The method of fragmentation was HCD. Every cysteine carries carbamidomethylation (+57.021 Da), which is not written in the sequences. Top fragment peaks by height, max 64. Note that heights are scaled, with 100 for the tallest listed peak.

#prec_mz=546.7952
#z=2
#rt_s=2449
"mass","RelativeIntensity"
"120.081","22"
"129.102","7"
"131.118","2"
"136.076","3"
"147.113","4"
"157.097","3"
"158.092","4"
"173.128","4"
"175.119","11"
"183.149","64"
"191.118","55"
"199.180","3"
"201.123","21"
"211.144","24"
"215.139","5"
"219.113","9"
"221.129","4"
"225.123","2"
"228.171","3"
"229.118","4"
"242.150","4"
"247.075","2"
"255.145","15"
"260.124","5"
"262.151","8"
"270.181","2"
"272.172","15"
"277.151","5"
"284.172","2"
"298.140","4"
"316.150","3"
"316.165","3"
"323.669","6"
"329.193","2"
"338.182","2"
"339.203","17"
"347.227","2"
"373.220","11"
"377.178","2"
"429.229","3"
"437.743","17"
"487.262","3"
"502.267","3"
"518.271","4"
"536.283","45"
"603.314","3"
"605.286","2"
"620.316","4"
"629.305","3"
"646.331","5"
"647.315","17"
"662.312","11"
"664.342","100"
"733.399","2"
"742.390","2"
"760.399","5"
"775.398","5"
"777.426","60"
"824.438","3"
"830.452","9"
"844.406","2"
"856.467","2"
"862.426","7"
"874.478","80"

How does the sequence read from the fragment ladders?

With m/z 546.7952 and charge 2+, the precursor has a neutral mass of 1091.576 Da.

y ions read from the C-terminal end; the starting point is water plus a proton (19.018):
y1 175.119: +156.101 = R
y2 272.172: +97.053 = P
y3 373.220: +101.048 = T
y4 536.283: +163.063 = Y
y5 664.342: +128.059 = Q
y6 777.426: +113.084 = L/I
y7 874.478: +97.052 = P
Difference between MH+ and the last y ion: 218.11 = a gap consistent with A + F

b series | from N-terminus | start H+ (1.007):
b2 219.113: +218.106 = a gap consistent with A + F
b3 316.165: +97.052 = P

Combined: <218.106>PLQYTPR. These steps give only the mass of each gap. L = Leu or Ile.

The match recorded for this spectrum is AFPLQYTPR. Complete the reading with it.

- AF: calculated 218.106, observed 218.106
The whole peptide comes to 1091.576 Da, against 1091.576 measured.

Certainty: 99%
Peak labels: 120.08 -> imm. F, 136.08 -> imm. Y, 158.09 -> y1-NH3, 175.12 -> y1, 183.15 -> internal PL-CO, 191.12 -> a2, 211.14 -> internal PL, 219.11 -> b2, 242.15 -> internal LQ, 255.15 -> y2-NH3, 272.17 -> y2, 316.17 -> b3, 323.67 -> y5-H2O++, 339.20 -> internal PLQ, 373.22 -> y3, 429.23 -> y7-NH3++, 437.74 -> y7++, 502.27 -> y8-H2O++, 518.27 -> y4-H2O, 536.28 -> y4, 603.31 -> internal PLQYT, 646.33 -> y5-H2O, 647.32 -> y5-NH3, 664.34 -> y5, 760.40 -> y6-NH3, 777.43 -> y6, 856.47 -> y7-H2O, 874.48 -> y7